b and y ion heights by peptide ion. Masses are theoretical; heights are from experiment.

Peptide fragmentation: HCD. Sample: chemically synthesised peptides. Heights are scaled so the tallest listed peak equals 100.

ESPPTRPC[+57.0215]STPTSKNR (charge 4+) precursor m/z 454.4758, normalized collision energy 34
175.119 10 y1
217.082 6 b2
252.648 4 y4^2
289.162 10 y2
303.172 3 y5^2
351.698 44 y6^2
383.198 2 b7^2
402.222 4 y7^2
417.257 10 y3
435.223 8 y11^3
468.905 4 y12^3
501.256 87 y13^3
504.289 42 y4
525.753 2 y9^2
533.607 29 y14^3
574.280 6 y10^2
605.337 31 y5
652.330 2 y11^2
702.389 83 y6
702.854 25 y12^2
751.381 100 y13^2
803.437 3 y7
890.469 2 y8
1147.552 4 y10

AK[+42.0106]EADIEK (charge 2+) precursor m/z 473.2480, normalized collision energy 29
147.113 12 y1
242.150 44 b2
276.155 15 y2
371.193 10 b3
389.239 13 y3
437.729 35 y7^2
442.230 1 b4
504.266 8 y4
557.257 4 b5
575.304 30 y5
670.341 1 b6
704.346 100 y6
874.452 8 y7

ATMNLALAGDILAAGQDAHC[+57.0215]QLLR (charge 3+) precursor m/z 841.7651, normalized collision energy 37
173.092 26 b2
175.119 31 y1
201.147 2 y3^2
288.203 14 y2
304.133 5 b3
401.287 13 y3
413.721 7 y6^2
418.175 25 b4
449.240 5 y7^2
506.753 2 y8^2
529.346 15 y4
531.260 28 b5
570.783 3 y9^2
599.293 21 y10^2
602.297 10 b6
634.812 23 y11^2
670.330 29 y12^2
689.376 44 y5
715.381 3 b7
726.872 20 y13^2
783.414 7 y14^2
786.418 2 b8
826.435 37 y6
840.928 2 y15^2
869.439 9 y16^2
897.472 84 y7
904.957 6 y17^2
961.499 5 y18^2
997.018 4 y19^2
1012.499 35 y8
1140.558 17 y9
1197.579 100 y10
1268.616 96 y11
1339.654 95 y12
1452.738 44 y13
1565.822 6 y14
1680.849 2 y15
1737.870 6 y16
1808.907 3 y17

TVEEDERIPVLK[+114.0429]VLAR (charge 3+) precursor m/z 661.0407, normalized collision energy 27
175.119 1 y1
201.123 16 b2
246.156 2 y2
330.166 2 b3
350.727 1 y5^2
359.240 2 y3
407.269 2 y6^2
430.193 2 b7^2
458.309 3 y4
486.735 1 b8^2
505.329 4 y8^2
535.262 1 b9^2
584.796 1 b10^2
639.922 2 y10^2
700.446 4 y5
704.443 9 y11^2
761.957 7 y12^2
813.531 5 y6
826.478 17 y13^2
859.379 1 b7
890.999 100 y14^2
912.599 1 y7
940.534 3 y15^2
972.463 4 b8
1009.652 3 y8
1168.584 2 b10

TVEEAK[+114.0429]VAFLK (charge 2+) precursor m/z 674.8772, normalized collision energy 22
147.113 26 y1
201.123 54 b2
260.197 20 y2
330.166 23 b3
407.265 33 y3
459.209 16 b4
478.302 28 y4
530.246 10 b5
574.819 100 y9^2
577.371 23 y5
624.353 17 y10^2
772.384 13 b6
819.509 30 y6
871.452 21 b7
890.546 29 y7
942.489 30 b8
1019.588 55 y8
1089.557 17 b9
1148.631 99 y9
1202.642 26 b10

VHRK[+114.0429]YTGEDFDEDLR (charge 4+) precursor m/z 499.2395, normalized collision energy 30
175.119 13 y1
237.135 6 b2
288.203 44 y2
324.153 1 y5^2
393.236 1 b3
397.688 2 y6^2
399.722 1 b5^2
400.863 3 b9^3
403.230 23 y3
450.246 7 b6^2
478.757 5 b7^2
532.273 31 y4
543.278 16 b8^2
600.791 100 b9^2
647.299 38 y5
674.326 16 b10^2
731.839 16 b11^2
798.437 4 b5